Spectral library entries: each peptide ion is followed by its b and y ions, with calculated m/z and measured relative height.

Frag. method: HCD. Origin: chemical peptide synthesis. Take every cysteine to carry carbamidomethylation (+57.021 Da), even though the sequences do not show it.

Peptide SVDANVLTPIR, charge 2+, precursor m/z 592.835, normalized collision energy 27
(175.119, 4) [y1]
(187.108, 33) [b2]
(288.203, 1) [y2]
(302.135, 30) [b3]
(373.172, 9) [b4]
(385.256, 37) [y3]
(406.753, 1) [y7 2+]
(442.272, 2) [y8 2+]
(486.303, 52) [y4]
(487.215, 9) [b5]
(499.785, 1) [y9 2+]
(549.319, 1) [y10 2+]
(586.283, 16) [b6]
(599.388, 100) [y5]
(698.456, 28) [y6]
(699.367, 1) [b7]
(800.415, 2) [b8]
(812.499, 35) [y7]
(883.536, 18) [y8]
(998.563, 65) [y9]

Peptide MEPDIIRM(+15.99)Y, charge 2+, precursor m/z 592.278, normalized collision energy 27
(182.081, 1) [y1]
(261.090, 19) [b2]
(329.117, 1) [y2]
(358.143, 1) [b3]
(462.236, 100) [y7 2+]
(473.170, 1) [b4]
(485.218, 4) [y3]
(501.741, 1) [b8 2+]
(526.758, 1) [y8 2+]
(586.254, 1) [b5]
(598.302, 6) [y4]
(699.338, 1) [b6]
(711.386, 6) [y5]
(826.413, 6) [y6]
(855.439, 1) [b7]
(923.466, 43) [y7]
(1002.475, 1) [b8]
(1052.508, 1) [y8]

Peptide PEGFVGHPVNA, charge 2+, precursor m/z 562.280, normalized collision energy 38
(204.098, 63) [y2]
(227.103, 100) [b2]
(284.124, 62) [b3]
(303.166, 6) [y3]
(362.674, 65) [b7 2+]
(400.219, 96) [y4]
(411.201, 7) [b8 2+]
(431.193, 26) [b4]
(460.735, 8) [b9 2+]
(517.756, 5) [b10 2+]
(530.261, 10) [b5]
(537.278, 12) [y5]
(587.282, 19) [b6]
(594.299, 26) [y6]
(693.368, 18) [y7]
(724.341, 73) [b7]
(821.394, 8) [b8]
(840.436, 6) [y8]
(897.458, 45) [y9]
(920.462, 7) [b9]
(1026.500, 31) [y10]

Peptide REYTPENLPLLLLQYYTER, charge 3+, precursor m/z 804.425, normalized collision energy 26
(445.704, 26) [b7 2+]
(502.246, 31) [b8 2+]
(550.772, 30) [b9 2+]
(607.314, 34) [b10 2+]
(663.856, 65) [b11 2+]
(704.895, 56) [y11 2+]
(720.398, 38) [b12 2+]
(731.336, 72) [y5]
(859.394, 66) [y6]
(890.400, 46) [b7]
(972.479, 98) [y7]
(1003.484, 100) [b8]
(1085.563, 44) [y8]
(1198.647, 22) [y9]
(1213.621, 22) [b10]
(1326.705, 24) [b11]
(1408.783, 39) [y11]

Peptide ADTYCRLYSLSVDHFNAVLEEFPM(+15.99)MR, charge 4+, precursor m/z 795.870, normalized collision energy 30
(175.119, 14) [y1]
(187.071, 5) [b2]
(227.101, 9) [y3 2+]
(275.627, 44) [y4 2+]
(288.119, 2) [b3]
(349.162, 12) [y5 2+]
(453.195, 10) [y3]
(550.248, 100) [y4]
(648.297, 5) [b16 3+]
(671.976, 4) [b17 3+]
(697.316, 41) [y5]
(826.359, 30) [y6]
(841.386, 15) [b14 2+]
(914.920, 15) [b15 2+]
(955.401, 25) [y7]
(971.941, 44) [b16 2+]
(1007.460, 99) [b17 2+]
(1056.994, 76) [b18 2+]
(1068.485, 16) [y8]
(1069.506, 12) [y18 2+]
(1113.536, 27) [b19 2+]
(1178.057, 16) [b20 2+]
(1242.579, 18) [b21 2+]
(1243.578, 19) [b10]
(1429.678, 5) [b12]
(1544.705, 7) [b13]

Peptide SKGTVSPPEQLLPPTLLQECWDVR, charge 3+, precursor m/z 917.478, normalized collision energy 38
(175.119, 18) [y1]
(195.111, 8) [y3 2+]
(216.134, 6) [b2]
(274.187, 100) [y2]
(329.182, 3) [b7 2+]
(374.203, 2) [b4]
(377.708, 3) [b8 2+]
(389.214, 6) [y3]
(442.230, 4) [b9 2+]
(473.272, 10) [b5]
(506.259, 4) [b10 2+]
(560.304, 14) [b6]
(562.801, 3) [b11 2+]
(575.294, 6) [y4]
(657.357, 6) [b7]
(708.851, 9) [y11 2+]
(735.324, 15) [y5]
(757.377, 40) [y12 2+]
(864.367, 17) [y6]
(883.452, 10) [b9]
(992.425, 24) [y7]
(1011.511, 24) [b10]
(1105.510, 23) [y8]
(1124.595, 14) [b11]
(1218.594, 10) [y9]
(1237.679, 12) [b12]
(1319.641, 11) [y10]
(1416.694, 24) [y11]
(1513.747, 51) [y12]
(1626.831, 1) [y13]

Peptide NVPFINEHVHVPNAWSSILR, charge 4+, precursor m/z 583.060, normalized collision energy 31
(175.119, 25) [y1]
(214.119, 38) [b2]
(288.203, 10) [y2]
(401.287, 6) [y3]
(488.319, 20) [y4]
(522.285, 48) [y9 2+]
(571.819, 8) [y10 2+]
(575.351, 80) [y5]
(614.641, 4) [b16 3+]
(640.349, 5) [y11 2+]
(673.690, 6) [y17 3+]
(706.041, 44) [y18 3+]
(758.413, 5) [y13 2+]
(761.430, 23) [y6]
(822.934, 3) [y14 2+]
(832.468, 18) [y7]
(879.955, 15) [y15 2+]
(921.458, 7) [b16 2+]
(936.497, 38) [y16 2+]
(946.510, 15) [y8]
(1010.032, 18) [y17 2+]
(1043.563, 100) [y9]
(1142.632, 8) [y10]
(1279.691, 10) [y11]

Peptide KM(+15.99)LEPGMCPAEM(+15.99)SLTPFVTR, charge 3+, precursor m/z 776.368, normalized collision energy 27
(175.119, 12) [y1]
(276.167, 12) [y2]
(310.182, 28) [y5 2+]
(482.208, 9) [b8 2+]
(518.264, 58) [b4]
(522.303, 8) [y4]
(566.253, 8) [b10 2+]
(619.356, 100) [y5]
(630.775, 13) [b11 2+]
(672.339, 7) [b6]
(682.848, 56) [y12 2+]
(704.292, 8) [b12 2+]
(720.404, 82) [y6]
(762.863, 17) [y13 2+]
(803.379, 41) [b7]
(833.488, 32) [y7]
(905.420, 27) [y16 2+]
(920.520, 88) [y8]
(963.410, 49) [b8]
(1026.469, 7) [b18 2+]
(1026.484, 7) [y18 2+]
(1067.555, 36) [y9]
(1131.500, 6) [b10]
(1196.598, 16) [y10]
(1260.542, 13) [b11]
(1364.688, 16) [y12]

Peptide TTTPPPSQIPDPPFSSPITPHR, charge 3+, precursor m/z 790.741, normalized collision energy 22
(203.103, 8) [b2]
(304.150, 4) [b3]
(360.711, 12) [y6 2+]
(401.203, 1) [b4]
(404.227, 4) [y7 2+]
(409.231, 7) [y3]
(447.743, 2) [y8 2+]
(510.278, 3) [y4]
(569.804, 4) [y10 2+]
(618.330, 100) [y11 2+]
(623.362, 2) [y5]
(675.844, 1) [y12 2+]
(720.415, 17) [y6]
(724.370, 48) [y13 2+]
(780.912, 5) [y14 2+]
(807.447, 5) [y7]
(810.399, 5) [b8]
(888.457, 1) [y16 2+]
(894.479, 7) [y8]
(923.483, 10) [b9]
(936.984, 3) [y17 2+]
(985.510, 10) [y18 2+]
(1034.036, 38) [y19 2+]
(1041.548, 3) [y9]
(1084.560, 10) [y20 2+]
(1135.563, 7) [b11]
(1138.600, 4) [y10]
(1235.653, 5) [y11]
(1447.733, 2) [y13]

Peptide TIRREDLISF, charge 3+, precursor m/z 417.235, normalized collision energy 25
(166.086, 47) [y1]
(253.118, 21) [y2]
(264.174, 1) [b4 2+]
(328.696, 1) [b5 2+]
(386.209, 39) [b6 2+]
(442.751, 45) [b7 2+]
(499.293, 72) [b8 2+]
(527.341, 1) [b4]
(542.809, 100) [b9 2+]
(771.411, 1) [b6]
(884.495, 1) [b7]

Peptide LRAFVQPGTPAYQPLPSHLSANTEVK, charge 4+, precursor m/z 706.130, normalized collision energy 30
(147.113, 11) [y1]
(246.181, 13) [y2]
(294.187, 3) [b5 2+]
(358.216, 13) [b6 2+]
(488.298, 16) [b4]
(499.767, 9) [y9 2+]
(587.366, 34) [b5]
(590.314, 3) [y5]
(591.809, 37) [y11 2+]
(617.992, 30) [y17 3+]
(696.878, 30) [y13 2+]
(703.032, 3) [y20 3+]
(715.425, 100) [b6]
(748.384, 20) [y7]
(842.439, 18) [y15 2+]
(861.468, 12) [y8]
(869.499, 15) [b8]
(877.957, 11) [y16 2+]
(926.484, 51) [y17 2+]
(970.547, 26) [b9]
(1054.045, 7) [y20 2+]
(1182.611, 36) [y11]
(1392.748, 22) [y13]

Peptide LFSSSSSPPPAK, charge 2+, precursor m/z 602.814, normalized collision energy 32
(147.113, 4) [y1]
(218.150, 2) [y2]
(261.160, 35) [b2]
(315.203, 13) [y3]
(348.192, 8) [b3]
(412.255, 25) [y4]
(509.308, 82) [y5]
(522.256, 1) [b5]
(546.272, 2) [y11 2+]
(596.340, 15) [y6]
(683.372, 17) [y7]
(770.404, 23) [y8]
(857.436, 25) [y9]
(890.425, 1) [b9]
(944.468, 100) [y10]
(1091.537, 12) [y11]

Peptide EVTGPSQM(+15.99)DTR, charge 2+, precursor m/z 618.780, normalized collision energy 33
(175.119, 7) [y1]
(229.118, 29) [b2]
(276.167, 69) [y2]
(330.166, 4) [b3]
(333.647, 1) [y5 2+]
(377.163, 3) [y6 2+]
(387.187, 2) [b4]
(391.194, 10) [y3]
(425.690, 100) [y7 2+]
(454.201, 45) [y8 2+]
(504.724, 36) [y9 2+]
(538.229, 19) [y4]
(554.259, 2) [y10 2+]
(666.288, 21) [y5]
(753.320, 33) [y6]
(850.372, 62) [y7]
(907.394, 59) [y8]
(1008.441, 52) [y9]